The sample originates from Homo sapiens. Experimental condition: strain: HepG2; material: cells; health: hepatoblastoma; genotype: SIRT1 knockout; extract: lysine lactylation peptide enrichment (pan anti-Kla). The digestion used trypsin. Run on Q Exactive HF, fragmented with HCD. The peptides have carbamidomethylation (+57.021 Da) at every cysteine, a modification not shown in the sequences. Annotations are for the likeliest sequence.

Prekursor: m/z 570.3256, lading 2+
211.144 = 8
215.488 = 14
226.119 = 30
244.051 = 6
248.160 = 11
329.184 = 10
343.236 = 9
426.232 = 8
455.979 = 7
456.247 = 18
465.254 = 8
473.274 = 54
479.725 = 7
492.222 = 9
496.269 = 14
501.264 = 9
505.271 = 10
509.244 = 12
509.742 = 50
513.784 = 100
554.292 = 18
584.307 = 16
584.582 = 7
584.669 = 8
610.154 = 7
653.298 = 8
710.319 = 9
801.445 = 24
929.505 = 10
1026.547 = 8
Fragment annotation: y_2 (248.160), y_4 (473.274), y_6 (801.445), y_7 (929.505), y_7++ (465.254), y_8 (1026.547), y_8++ (513.784), b_2 (211.144), y_4-NH3 (456.247), y_5-NH3 (584.307), y_8-NH3++ (505.271), internal PQ (226.119), internal QK(lac) (329.184), internal PQK(lac) (426.232), internal PQK(lac)Q (554.292)
Interpretation: LPQK(lac)QPQTK [0.90]
Theoretical neutral mass: 1138.6346 Da
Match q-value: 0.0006
Source protein: DNA repair protein XRCC1 (XRCC1, P18887)
Location: 428-436
Observed mass: 1138.637 Da
Order not fixed by the main ion series: K4-Q5, P6-Q7, T8-K9